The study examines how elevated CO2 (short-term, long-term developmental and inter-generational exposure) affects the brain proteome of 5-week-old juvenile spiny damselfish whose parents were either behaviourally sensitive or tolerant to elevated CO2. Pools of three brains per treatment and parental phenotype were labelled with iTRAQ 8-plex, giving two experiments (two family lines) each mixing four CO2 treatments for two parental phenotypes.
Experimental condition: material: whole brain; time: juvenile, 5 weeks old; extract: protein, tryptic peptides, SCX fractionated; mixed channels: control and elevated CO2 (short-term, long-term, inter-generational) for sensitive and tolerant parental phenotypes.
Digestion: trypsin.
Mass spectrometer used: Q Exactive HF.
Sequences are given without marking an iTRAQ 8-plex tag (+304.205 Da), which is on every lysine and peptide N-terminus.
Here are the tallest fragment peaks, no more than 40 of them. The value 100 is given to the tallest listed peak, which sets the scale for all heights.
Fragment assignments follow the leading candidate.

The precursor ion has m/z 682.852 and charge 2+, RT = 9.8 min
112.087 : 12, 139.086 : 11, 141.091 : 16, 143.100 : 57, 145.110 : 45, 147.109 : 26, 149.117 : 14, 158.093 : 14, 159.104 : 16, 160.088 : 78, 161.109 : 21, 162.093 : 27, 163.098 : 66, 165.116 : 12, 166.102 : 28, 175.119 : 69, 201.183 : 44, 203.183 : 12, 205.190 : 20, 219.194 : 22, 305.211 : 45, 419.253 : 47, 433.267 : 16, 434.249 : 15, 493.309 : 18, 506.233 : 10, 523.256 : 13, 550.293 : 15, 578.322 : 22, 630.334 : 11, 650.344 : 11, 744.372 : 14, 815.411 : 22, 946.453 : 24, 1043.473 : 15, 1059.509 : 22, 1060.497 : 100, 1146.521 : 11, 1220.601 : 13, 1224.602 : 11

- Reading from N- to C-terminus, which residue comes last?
  R, arginine.

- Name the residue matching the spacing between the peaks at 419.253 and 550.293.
  Difference 131.040, in line with methionine (M) (residue mass 131.040).

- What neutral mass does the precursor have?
  1363.689 Da, i.e. (m/z − 1.00728) × 2.

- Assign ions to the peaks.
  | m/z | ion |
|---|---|
| 112.087 | imm(R-NH3) |
| 158.093 | y1-NH3 |
| 175.119 | y1 |
| 305.211 | intact tag |
| 419.253 | b1 |
| 550.293 | b2 |
| 630.334 | y7 |
| 744.372 | y8 |
| 815.411 | y9 |
| 946.453 | y10 |

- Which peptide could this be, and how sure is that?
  {"NMANAAGQAGR": "high"}